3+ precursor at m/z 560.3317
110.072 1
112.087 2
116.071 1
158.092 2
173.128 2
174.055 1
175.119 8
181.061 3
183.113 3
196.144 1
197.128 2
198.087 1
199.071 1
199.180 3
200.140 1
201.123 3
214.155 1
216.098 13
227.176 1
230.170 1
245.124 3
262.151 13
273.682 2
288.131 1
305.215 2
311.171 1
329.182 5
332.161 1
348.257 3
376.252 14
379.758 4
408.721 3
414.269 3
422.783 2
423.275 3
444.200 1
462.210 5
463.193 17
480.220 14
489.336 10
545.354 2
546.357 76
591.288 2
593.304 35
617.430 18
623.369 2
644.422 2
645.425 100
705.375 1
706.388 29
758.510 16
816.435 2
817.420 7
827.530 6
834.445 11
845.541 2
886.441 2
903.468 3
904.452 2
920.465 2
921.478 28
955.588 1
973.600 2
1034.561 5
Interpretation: (tmtpro)-ALGVLSQLIW(diox)SR, very likely, 90%
Mods: a TMTpro tag on the N-terminus and dioxidation on W10
Elemental formula: C70[13C]7H128N18[15N]2O21
Error: -0.3 ppm
Share of listed intensity explained: 91%
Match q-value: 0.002
Protein match: Citrate synthase (CS, A0A9F2Q3X3)
Position in protein: 432-443
Species: Python bivittatus
Marked peaks:
112.087,imm(R-NH3)
158.092,y1-NH3+
173.128,LS-CO internal
175.119,y1+
183.113,LS-H2O internal
198.087,SQ-H2O internal
199.180,LI-CO internal
201.123,LS internal
216.098,SQ internal
227.176,LI internal
245.124,y2-NH3+
262.151,y2+
305.215,intact tag
311.171,LSQ-H2O internal
329.182,LSQ internal
332.161,IW(diox) internal
348.257,a1+
376.252,b1+
408.721,y6-H2O++
462.210,y3-H2O+
463.193,y3-NH3+
480.220,y3+
489.336,b2+
546.357,b3+
593.304,y4+
617.430,a4+
645.425,b4+
706.388,y5+
758.510,b5+
816.435,y6-H2O+
817.420,y6-NH3+
827.530,b6-H2O+
834.445,y6+
845.541,b6+
903.468,y7-H2O+
904.452,y7-NH3+
921.478,y7+
955.588,b7-H2O+
973.600,b7+
1034.561,y8+

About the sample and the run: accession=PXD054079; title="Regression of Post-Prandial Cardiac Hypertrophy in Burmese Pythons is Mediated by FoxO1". The analysed material came from Python bivittatus. Experimental condition: material: heart ventricle tissue; mixed: pooled feeding timepoints (TMT multiplex). Cleaved with trypsin. Spectra from Q Exactive HF-X. The software merged each recognised isotope cluster into one peak at charge 1.